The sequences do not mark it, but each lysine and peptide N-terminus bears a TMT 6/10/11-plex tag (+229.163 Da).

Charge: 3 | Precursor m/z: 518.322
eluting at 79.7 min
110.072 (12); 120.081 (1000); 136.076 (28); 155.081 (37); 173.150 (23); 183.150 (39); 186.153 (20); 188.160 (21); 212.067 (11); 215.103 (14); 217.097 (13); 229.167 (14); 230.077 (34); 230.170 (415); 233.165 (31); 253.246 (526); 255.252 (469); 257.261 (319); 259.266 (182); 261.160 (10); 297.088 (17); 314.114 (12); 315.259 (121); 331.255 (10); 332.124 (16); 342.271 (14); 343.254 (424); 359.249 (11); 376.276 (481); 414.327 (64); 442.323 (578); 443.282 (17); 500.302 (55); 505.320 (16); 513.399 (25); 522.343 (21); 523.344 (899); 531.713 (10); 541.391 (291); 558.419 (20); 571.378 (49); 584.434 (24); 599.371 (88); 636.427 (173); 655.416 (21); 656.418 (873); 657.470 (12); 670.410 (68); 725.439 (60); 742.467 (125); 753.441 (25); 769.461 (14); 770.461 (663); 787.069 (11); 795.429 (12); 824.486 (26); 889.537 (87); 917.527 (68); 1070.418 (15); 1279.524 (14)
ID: LVVDNFLFK (0.99)
Monoisotopic mass: 1551.9430 Da
Backbone bonds with an ion: 8 of 8
Neutral mass: 1551.944 Da
Order taken from the database: none
Fragment matches:
* 120.08 = immonium F
* 215.10 = internal-VD
* 230.08 = internal-DN
* 230.17 = cleaved tag
* 233.17 = internal-FL-CO
* 261.16 = internal-FL
* 315.26 = a1
* 343.25 = b1
* 359.25 = y1-NH3
* 376.28 = y1
* 414.33 = a2
* 442.32 = b2
* 513.40 = a3
* 523.34 = y2
* 541.39 = b3
* 636.43 = y3
* 656.42 = b4
* 742.47 = a5
* 753.44 = b5-NH3
* 770.46 = b5
* 889.54 = a6
* 917.53 = b6

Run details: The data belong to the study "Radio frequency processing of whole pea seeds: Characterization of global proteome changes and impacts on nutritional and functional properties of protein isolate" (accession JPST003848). Sample: Lathyrus oleraceus subsp. oleraceus. Sample conditions: material: seed protein isolate. The proteins underwent trypsin digestion. Acquisition instrument: Q Exactive.